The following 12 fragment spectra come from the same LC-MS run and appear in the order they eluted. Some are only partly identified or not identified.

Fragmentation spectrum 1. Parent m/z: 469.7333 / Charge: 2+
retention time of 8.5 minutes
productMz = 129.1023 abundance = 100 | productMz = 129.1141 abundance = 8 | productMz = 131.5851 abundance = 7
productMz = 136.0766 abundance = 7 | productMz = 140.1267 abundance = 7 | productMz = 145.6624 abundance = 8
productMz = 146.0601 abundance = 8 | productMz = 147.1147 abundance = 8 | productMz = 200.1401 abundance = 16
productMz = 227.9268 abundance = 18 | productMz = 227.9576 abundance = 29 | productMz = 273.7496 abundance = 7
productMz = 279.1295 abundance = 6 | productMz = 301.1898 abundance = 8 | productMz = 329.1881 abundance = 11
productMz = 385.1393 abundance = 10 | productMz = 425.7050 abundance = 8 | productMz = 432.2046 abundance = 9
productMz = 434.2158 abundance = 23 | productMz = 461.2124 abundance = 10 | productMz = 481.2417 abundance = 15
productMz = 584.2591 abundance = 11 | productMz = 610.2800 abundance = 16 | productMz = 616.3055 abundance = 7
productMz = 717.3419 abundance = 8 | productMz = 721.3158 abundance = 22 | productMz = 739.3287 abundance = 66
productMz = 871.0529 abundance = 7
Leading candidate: AKEEGSW[+3.9949]K
Chance of being right: 85%
Runners-up: none of these (15%)
Modifications: oxidation to kynurenine on W7
Calculated mass: 937.4505 Da
Precursor neutral mass: 937.452 Da
Order not shown by the fragments: G5-W7
Marked peaks: y(1)-H2O 129.1023, y(1) 147.1147, b(2) 200.1401, a(3) 301.1898, y(7)-NH3 2+ 425.7050, y(7) 2+ 434.2158, y(4) 481.2417, y(5) 610.2800, y(6)-H2O 721.3158, y(6) 739.3287

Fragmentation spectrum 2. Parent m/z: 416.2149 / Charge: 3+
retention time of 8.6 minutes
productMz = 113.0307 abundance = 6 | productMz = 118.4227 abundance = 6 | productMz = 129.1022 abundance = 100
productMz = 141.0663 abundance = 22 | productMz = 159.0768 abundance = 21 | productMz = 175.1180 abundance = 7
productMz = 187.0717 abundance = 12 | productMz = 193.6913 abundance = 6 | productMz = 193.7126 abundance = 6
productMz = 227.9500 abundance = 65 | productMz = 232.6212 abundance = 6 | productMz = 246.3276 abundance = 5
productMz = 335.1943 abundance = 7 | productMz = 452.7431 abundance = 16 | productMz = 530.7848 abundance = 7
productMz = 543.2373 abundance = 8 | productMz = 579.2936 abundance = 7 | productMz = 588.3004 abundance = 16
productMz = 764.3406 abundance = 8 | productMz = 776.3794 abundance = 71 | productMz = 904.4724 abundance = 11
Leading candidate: ADGVKPQTN[+0.9840]STK
Chance of being right: 55%
Runners-up: ADGVKPQ[+0.9840]TNSTK (30%)
Positional isomers that this scan does not fully resolve.
Precursor neutral mass: 1245.623 Da
Marked peaks (best match): y(1)-H2O 129.1022, a(2) 159.0768, b(2) 187.0717, y(3) 335.1943, y(8) 2+ 452.7431, y(10) 2+ 530.7848, y(11)-H2O 2+ 579.2936, y(11) 2+ 588.3004, y(7) 776.3794, y(8) 904.4724

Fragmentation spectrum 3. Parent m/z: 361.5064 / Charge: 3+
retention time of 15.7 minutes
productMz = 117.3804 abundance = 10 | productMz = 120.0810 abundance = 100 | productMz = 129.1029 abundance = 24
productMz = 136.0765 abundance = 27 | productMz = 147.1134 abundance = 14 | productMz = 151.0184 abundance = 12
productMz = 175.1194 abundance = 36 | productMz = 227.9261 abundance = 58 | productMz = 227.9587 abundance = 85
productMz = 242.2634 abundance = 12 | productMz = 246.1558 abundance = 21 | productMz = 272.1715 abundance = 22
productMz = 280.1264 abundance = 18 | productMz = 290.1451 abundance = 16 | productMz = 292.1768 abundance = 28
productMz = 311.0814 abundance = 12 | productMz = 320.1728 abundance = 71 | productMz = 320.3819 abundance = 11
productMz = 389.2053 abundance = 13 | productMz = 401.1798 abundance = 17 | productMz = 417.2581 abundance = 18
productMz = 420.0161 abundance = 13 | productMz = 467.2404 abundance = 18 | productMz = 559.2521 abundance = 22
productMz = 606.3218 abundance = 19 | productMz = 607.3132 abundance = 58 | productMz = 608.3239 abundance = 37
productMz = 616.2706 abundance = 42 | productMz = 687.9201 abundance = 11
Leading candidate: RYFGGT[-18.0106]EDR
Chance of being right: 60%
Runners-up: RYFGGTE[-18.0106]DR (25%); none of these (15%)
Positional isomers that this scan does not fully resolve.
Precursor neutral mass: 1081.497 Da
Marked peaks (best match): F immonium 120.0810, Y immonium 136.0765, y(1) 175.1194, y(5) 2+ 280.1264, y(2) 290.1451, a(2) 292.1768, b(2) 320.1728, y(3)-H2O 401.1798, b(3) 467.2404, y(5) 559.2521, y(6) 616.2706

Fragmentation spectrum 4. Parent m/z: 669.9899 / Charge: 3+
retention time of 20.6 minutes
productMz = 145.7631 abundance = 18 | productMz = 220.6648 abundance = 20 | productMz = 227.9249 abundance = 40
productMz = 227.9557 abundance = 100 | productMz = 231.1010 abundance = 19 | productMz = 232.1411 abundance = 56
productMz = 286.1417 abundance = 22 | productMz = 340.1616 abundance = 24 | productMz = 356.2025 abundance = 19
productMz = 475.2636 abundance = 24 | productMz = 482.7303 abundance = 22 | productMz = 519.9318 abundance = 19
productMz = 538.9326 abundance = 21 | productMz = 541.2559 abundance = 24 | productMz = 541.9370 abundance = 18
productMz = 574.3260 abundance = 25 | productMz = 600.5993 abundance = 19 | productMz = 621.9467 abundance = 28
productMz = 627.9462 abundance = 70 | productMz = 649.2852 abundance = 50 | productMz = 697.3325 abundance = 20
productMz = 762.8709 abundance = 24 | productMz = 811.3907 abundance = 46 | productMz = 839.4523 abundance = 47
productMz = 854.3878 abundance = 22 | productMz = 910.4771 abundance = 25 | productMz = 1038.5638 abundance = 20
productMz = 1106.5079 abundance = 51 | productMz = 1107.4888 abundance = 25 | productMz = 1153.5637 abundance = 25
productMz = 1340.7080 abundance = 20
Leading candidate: IGDTPNQEDQAAGHVTQAR
Chance of being right: 99%
Runners-up: n/a
Modifications: none
Calculated mass: 2006.9406 Da
Precursor neutral mass: 2006.948 Da
Order not shown by the fragments: I1-D3, N6-E8, A12-G13, T16-R19
Marked peaks: b(3) 286.1417, int PNQ 340.1616, y(6) 2+ 356.2025, y(4) 475.2636, y(5) 574.3260, y(13)-NH3 2+ 697.3325, y(14) 2+ 762.8709, y(15) 2+ 811.3907, y(8) 839.4523, y(9) 910.4771, y(10) 1038.5638, y(11) 1153.5637

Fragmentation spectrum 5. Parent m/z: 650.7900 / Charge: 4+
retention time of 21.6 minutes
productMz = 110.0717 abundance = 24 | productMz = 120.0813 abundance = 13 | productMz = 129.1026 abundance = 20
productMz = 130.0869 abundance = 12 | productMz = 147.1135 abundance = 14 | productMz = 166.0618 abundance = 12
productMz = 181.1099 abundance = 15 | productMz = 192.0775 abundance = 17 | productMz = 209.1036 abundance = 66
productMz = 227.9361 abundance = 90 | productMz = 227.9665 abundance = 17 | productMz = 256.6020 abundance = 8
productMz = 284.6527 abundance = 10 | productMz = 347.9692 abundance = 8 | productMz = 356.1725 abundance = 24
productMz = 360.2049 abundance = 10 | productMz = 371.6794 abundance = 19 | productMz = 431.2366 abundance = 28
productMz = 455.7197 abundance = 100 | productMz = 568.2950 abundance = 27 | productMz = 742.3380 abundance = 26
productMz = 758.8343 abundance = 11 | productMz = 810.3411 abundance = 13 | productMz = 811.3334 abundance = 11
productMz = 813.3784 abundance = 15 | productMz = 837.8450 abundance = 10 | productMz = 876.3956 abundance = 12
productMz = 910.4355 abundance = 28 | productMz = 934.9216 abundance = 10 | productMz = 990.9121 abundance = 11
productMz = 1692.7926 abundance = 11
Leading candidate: AHFFTQGSAHSDTTSDPAC[+71.0371]HAANR
Chance of being right: 40%
Runners-up: none of these (60%)
Precursor neutral mass: 2599.131 Da
Marked peaks: H immonium 110.0717, F immonium 120.0813, a(2) 181.1099, b(2) 209.1036, y(5) 2+ 284.6527, b(3) 356.1725, y(3) 360.2049, y(6) 2+ 371.6794, y(4) 431.2366, y(8) 2+ 455.7197, y(5) 568.2950, y(6) 742.3380, y(14) 2+ 758.8343, y(7) 813.3784, b(8) 876.3956, y(8) 910.4355

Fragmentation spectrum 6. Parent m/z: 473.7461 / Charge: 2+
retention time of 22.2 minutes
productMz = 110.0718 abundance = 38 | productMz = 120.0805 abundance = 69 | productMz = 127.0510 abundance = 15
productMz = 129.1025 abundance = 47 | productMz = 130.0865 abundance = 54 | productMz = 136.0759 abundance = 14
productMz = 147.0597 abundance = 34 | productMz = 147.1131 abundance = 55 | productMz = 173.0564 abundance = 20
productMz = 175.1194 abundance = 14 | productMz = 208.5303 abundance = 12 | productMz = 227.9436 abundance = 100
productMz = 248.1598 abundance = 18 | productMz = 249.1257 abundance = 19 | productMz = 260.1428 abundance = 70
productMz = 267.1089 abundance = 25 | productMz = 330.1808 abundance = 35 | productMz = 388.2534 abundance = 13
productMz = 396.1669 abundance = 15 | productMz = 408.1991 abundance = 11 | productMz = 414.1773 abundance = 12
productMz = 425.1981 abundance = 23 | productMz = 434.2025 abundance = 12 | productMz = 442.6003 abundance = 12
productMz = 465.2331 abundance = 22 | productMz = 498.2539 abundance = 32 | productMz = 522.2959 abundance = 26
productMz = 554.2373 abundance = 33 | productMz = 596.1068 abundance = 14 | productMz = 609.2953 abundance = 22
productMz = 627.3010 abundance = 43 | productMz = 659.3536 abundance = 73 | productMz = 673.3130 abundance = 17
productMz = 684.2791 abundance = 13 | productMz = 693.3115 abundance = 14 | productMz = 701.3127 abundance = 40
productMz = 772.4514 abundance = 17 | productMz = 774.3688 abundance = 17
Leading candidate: C[+71.0371]LHEFVK
Chance of being right: 75%
Runners-up: none of these (25%)
Precursor neutral mass: 945.478 Da
Marked peaks: H immonium 110.0718, F immonium 120.0805, y(1)-H2O 129.1025, y(1)-NH3 130.0865, a(1) 147.0597, y(1) 147.1131, a(2) 260.1428, int HE 267.1089, y(5) 2+ 330.1808, int HEF-H2O 396.1669, int HEF 414.1773, b(3) 425.1981, prec-NH3 2+ 465.2331, y(4) 522.2959, b(4) 554.2373, y(5) 659.3536, a(5) 673.3130, b(5) 701.3127

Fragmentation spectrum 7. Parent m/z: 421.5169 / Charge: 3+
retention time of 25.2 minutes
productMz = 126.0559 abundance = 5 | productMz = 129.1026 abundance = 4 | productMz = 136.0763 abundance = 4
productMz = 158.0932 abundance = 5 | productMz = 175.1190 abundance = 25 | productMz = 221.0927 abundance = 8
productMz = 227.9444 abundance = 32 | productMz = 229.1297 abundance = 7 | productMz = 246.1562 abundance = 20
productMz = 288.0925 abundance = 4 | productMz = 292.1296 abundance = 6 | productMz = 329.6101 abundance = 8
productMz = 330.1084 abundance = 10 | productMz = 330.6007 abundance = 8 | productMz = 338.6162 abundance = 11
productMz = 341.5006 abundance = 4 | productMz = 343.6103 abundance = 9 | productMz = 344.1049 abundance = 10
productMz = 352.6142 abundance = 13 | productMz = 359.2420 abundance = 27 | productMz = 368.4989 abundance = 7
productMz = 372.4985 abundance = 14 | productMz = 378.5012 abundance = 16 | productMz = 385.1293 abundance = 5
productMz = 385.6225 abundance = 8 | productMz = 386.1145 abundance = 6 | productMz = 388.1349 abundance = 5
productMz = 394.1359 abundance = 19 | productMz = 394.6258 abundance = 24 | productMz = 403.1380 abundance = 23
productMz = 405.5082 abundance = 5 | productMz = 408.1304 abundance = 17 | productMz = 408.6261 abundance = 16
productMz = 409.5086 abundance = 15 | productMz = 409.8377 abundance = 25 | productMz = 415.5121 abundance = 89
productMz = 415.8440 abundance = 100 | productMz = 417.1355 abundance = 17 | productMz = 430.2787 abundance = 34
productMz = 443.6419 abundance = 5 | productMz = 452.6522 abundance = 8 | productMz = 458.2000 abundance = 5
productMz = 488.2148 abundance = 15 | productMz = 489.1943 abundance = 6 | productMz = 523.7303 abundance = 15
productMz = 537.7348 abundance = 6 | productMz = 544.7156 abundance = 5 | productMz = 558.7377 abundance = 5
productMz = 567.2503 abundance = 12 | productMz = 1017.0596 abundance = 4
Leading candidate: ESASYQEALAR + a calcium ion in place of two protons (+37.947 Da) (site open)
Chance of being right: 90%
Runners-up: n/a
Precursor neutral mass: 1261.529 Da
Marked peaks: Y immonium 136.0763, y(1)-NH3 158.0932, y(1) 175.1190, y(2)-NH3 229.1297, y(2) 246.1562, int YQ 292.1296, y(3) 359.2420, y(10) 3+ 378.5012, prec-H2O 3+ 415.5121, prec-NH3 3+ 415.8440, y(4) 430.2787, y(8) 2+ 488.2148, y(9) 2+ 523.7303, y(10)-NH3 2+ 558.7377, y(10) 2+ 567.2503

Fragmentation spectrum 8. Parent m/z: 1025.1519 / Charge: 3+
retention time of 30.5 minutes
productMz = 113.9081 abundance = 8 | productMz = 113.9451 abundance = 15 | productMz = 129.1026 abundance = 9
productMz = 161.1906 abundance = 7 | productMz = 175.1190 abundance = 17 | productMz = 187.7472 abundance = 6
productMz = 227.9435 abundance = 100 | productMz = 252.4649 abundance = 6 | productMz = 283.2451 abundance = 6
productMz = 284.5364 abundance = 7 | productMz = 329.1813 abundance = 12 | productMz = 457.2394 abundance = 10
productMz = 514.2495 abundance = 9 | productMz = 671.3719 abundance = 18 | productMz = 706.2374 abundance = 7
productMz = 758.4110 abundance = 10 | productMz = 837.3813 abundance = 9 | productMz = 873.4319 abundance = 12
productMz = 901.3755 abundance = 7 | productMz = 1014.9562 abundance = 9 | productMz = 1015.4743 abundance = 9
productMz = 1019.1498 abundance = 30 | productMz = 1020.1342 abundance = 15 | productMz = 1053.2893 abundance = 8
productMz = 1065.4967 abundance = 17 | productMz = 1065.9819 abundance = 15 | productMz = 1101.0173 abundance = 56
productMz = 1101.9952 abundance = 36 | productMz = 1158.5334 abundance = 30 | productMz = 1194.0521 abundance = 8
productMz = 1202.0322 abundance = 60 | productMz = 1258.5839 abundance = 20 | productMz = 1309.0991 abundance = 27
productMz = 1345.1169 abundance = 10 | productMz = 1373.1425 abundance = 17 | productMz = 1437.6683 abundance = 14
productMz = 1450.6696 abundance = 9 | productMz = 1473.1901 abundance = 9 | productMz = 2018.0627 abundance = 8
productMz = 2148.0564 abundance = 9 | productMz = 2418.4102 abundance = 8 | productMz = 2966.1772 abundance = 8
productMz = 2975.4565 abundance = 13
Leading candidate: KAEGATLSN[+0.9840]ATGAVESTSQAGDRGSVSSYDR
Chance of being right: 40%
Runners-up: none of these (60%)
Precursor neutral mass: 3072.434 Da
Marked peaks: y(1) 175.1190, b(3) 329.1813, b(5) 457.2394, b(11)-H2O 2+ 514.2495, b(7) 671.3719, b(8) 758.4110, b(9) 873.4319, y(20) 2+ 1014.9562, b(22)-H2O 2+ 1015.4743, prec-H2O 3+ 1019.1498, y(21) 2+ 1065.4967, y(22) 2+ 1101.0173, y(23) 2+ 1158.5334, y(24) 2+ 1202.0322, y(25) 2+ 1258.5839, y(26) 2+ 1309.0991, y(28) 2+ 1373.1425, y(29) 2+ 1437.6683, y(30) 2+ 1473.1901

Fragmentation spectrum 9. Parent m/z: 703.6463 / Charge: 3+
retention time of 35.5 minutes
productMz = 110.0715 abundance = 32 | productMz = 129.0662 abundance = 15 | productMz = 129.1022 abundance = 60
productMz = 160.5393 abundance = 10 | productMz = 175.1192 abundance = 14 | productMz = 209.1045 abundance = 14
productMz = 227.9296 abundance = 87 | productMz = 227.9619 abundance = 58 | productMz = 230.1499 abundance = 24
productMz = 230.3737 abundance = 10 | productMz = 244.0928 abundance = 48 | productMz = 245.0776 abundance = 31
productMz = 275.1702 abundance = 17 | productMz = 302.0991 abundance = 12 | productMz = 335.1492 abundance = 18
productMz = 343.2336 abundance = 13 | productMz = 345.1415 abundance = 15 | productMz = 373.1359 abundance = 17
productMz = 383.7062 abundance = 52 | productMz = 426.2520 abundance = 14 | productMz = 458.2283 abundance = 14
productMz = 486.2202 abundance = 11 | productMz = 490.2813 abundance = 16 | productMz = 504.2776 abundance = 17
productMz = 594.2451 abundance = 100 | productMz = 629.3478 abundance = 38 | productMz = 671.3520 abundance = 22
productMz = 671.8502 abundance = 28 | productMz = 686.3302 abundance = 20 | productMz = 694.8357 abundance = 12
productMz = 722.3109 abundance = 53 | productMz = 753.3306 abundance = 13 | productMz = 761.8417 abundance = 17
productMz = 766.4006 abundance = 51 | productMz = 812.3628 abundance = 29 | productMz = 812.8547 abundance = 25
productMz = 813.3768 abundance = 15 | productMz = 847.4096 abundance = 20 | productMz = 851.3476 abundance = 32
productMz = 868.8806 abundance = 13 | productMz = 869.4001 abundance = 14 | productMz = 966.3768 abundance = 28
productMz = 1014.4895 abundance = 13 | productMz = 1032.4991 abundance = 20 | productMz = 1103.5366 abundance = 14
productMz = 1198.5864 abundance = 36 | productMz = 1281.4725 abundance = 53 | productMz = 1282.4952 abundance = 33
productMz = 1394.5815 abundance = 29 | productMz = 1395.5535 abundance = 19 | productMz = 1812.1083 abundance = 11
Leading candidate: AGDELTKLGEEDEQGW[+15.9949]C[+57.0215]R
Chance of being right: 75%
Runners-up: none of these (25%)
Precursor neutral mass: 2107.917 Da
Marked peaks: b(2) 129.0662, y(1) 175.1192, b(3) 244.0928, int GDE 302.0991, y(2) 335.1492, int LTK 343.2336, a(4) 345.1415, b(4) 373.1359, a(5) 458.2283, b(5) 486.2202, y(4) 594.2451, y(5) 722.3109, y(12)-NH3 2+ 753.3306, y(12) 2+ 761.8417, y(13) 2+ 812.3628, y(6) 851.3476, y(7) 966.3768, y(10) 1281.4725, y(11) 1394.5815

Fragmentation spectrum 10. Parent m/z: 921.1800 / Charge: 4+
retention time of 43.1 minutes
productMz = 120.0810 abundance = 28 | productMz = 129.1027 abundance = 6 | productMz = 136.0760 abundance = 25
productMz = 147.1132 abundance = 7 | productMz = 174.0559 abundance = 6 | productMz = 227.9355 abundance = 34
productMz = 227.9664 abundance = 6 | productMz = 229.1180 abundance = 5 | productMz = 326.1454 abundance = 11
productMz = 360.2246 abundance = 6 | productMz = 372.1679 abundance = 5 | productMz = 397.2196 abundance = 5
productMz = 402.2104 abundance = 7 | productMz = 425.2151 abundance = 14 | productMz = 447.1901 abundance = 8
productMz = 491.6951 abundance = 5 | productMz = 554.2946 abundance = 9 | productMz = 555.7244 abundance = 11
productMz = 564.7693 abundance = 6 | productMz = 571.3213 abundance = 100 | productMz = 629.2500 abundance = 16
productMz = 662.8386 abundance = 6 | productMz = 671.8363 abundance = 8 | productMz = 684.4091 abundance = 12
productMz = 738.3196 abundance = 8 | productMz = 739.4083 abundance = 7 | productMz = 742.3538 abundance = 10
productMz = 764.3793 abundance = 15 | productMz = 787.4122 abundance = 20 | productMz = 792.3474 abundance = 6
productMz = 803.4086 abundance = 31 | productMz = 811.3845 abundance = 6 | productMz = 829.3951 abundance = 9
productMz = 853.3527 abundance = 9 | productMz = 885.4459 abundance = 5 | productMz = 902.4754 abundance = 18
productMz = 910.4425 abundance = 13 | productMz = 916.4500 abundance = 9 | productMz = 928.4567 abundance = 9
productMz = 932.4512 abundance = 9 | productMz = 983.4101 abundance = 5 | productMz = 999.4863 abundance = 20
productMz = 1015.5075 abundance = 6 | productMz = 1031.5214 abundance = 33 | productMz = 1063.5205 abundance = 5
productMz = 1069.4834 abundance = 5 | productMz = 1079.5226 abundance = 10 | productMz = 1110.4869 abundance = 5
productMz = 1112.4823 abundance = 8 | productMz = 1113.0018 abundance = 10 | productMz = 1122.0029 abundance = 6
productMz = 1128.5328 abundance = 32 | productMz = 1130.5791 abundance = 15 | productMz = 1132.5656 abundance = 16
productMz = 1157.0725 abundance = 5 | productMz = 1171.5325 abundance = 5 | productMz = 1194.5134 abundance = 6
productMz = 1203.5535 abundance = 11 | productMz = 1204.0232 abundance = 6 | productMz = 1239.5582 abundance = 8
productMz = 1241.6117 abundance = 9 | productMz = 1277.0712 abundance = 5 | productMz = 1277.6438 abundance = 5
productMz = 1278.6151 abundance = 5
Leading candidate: MSM[+31.9898]KEVDEQM[+15.9949]LNVQNKNSSYFVEWIPNNMK
Chance of being right: 25%
Runners-up: M[+31.9898]SMKEVDEQM[+15.9949]LNVQNKNSSYFVEWIPNNMK (15%); none of these (60%)
Positional isomers that this scan does not fully resolve.
Precursor neutral mass: 3680.691 Da
Marked peaks (best match): F immonium 120.0810, y(1)-H2O 129.1027, Y immonium 136.0760, y(1) 147.1132, int PNN 326.1454, b(8) 2+ 491.6951, b(9) 2+ 555.7244, b(10) 2+ 629.2500, b(6) 738.3196, y(12) 2+ 764.3793, b(13) 2+ 792.3474, b(7) 853.3527, y(7)-NH3 885.4459, y(7) 902.4754, y(8) 1031.5214, b(18)-NH3 2+ 1069.4834, b(19)-H2O 2+ 1112.4823, b(19)-NH3 2+ 1113.0018, y(9) 1130.5791, b(20)-NH3 2+ 1194.5134, y(10) 1277.6438

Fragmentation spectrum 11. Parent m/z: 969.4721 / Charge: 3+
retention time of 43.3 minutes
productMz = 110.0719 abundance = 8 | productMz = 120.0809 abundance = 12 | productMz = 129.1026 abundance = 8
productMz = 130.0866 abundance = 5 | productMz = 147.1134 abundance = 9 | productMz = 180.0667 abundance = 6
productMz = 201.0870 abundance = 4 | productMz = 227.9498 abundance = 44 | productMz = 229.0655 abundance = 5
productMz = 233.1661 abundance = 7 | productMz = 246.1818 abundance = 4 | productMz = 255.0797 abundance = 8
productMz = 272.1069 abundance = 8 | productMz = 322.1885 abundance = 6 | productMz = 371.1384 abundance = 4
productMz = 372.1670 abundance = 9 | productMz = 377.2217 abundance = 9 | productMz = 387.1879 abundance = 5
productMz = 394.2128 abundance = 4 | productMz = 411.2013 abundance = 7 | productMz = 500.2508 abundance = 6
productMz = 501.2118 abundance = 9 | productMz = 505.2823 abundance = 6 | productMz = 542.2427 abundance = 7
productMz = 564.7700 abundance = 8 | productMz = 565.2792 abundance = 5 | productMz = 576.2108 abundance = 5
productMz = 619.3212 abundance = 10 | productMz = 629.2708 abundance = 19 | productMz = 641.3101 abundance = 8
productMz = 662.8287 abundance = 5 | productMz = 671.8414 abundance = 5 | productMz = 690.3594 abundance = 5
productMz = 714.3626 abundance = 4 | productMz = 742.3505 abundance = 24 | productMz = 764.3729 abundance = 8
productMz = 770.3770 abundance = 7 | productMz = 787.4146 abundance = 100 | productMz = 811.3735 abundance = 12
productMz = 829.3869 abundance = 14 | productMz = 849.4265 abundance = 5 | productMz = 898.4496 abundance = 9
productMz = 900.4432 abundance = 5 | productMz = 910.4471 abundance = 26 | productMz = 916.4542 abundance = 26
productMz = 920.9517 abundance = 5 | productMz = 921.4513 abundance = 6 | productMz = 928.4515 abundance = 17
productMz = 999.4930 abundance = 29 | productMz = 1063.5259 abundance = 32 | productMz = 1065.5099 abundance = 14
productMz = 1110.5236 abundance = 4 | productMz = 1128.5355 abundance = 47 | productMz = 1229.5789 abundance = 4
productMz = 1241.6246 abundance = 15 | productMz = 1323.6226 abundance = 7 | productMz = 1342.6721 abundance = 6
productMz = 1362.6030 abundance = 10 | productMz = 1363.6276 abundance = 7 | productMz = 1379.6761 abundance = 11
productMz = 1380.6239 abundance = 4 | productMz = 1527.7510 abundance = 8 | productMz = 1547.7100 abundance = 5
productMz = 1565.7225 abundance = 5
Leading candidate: FISEQVSHHPPISAFYSEGLNQDFR isolated at M+1
Chance of being right: 75%
Runners-up: none of these (25%)
Precursor neutral mass: 2905.394 Da (M+1 peak)
Marked peaks: H immonium 110.0719, F immonium 120.0809, a(2) 233.1661, y(2) 322.1885, y(4) 565.2792, y(7) 849.4265, b(8)-H2O 910.4471, b(16) 2+ 920.9517, b(16) 2+ M+1 921.4513, b(8) 928.4515, b(9) 1065.5099, b(11)-H2O 1241.6246, y(24) 2+ 1379.6761

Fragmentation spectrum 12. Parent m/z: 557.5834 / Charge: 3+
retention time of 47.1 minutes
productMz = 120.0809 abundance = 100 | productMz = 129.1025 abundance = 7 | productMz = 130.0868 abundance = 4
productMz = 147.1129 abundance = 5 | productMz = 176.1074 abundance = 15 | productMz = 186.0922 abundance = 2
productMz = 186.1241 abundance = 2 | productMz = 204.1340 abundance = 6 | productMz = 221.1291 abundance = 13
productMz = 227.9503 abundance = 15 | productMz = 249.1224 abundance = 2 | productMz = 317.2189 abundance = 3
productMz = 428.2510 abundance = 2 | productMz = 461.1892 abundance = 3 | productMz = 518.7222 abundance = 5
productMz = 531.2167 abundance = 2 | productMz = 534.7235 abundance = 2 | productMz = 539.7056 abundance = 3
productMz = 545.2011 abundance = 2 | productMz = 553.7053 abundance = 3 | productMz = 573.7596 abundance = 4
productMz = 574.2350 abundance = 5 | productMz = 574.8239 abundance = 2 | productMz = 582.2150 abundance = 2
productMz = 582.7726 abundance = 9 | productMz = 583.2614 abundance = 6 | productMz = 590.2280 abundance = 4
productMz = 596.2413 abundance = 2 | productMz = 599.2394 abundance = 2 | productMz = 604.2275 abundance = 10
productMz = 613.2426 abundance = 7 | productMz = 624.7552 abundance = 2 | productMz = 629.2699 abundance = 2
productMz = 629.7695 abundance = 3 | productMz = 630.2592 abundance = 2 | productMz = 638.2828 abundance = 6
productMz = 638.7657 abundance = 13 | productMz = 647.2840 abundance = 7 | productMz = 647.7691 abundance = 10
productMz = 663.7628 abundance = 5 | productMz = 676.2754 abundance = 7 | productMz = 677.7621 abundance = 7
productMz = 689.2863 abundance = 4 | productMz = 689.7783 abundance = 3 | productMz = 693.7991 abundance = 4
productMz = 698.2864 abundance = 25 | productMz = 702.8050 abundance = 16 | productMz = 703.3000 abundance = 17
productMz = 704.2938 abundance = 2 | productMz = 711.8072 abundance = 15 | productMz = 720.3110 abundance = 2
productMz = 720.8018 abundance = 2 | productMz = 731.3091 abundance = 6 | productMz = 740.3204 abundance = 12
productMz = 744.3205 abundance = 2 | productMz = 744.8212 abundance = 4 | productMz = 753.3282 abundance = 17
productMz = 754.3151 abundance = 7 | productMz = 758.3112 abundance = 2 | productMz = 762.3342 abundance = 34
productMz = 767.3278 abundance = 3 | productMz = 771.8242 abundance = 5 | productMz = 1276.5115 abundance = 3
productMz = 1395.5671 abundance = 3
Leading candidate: FTEEYQLFEELGK plus a potassium ion in place of a proton (+37.956 Da), site not determined
Chance of being right: 90%
Runners-up: n/a
Precursor neutral mass: 1669.728 Da
Marked peaks: F immonium 120.0809, y(1)-H2O 129.1025, y(1)-NH3 130.0868, y(1) 147.1129, y(2)-H2O 186.1241, y(2) 204.1340, a(2) 221.1291, b(2) 249.1224, y(3) 317.2189, y(4)-H2O 428.2510, y(9)-H2O 2+ 573.7596, y(9) 2+ 582.7726, y(5)-NH3 596.2413, y(10)-H2O 2+ 638.2828, y(10) 2+ 647.2840, y(11)-H2O 2+ 702.8050, y(11)-NH3 2+ 703.3000, y(11) 2+ 711.8072, y(12)-H2O 2+ 753.3282, y(12) 2+ 762.3342

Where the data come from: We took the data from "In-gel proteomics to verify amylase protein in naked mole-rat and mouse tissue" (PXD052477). The study covers Mus musculus and Heterocephalus glaber. Sample details: extract: in-gel tryptic digest. Peptides were produced with trypsin as the protease. Which instrument and fragmentation? Orbitrap Exploris 480 and HCD.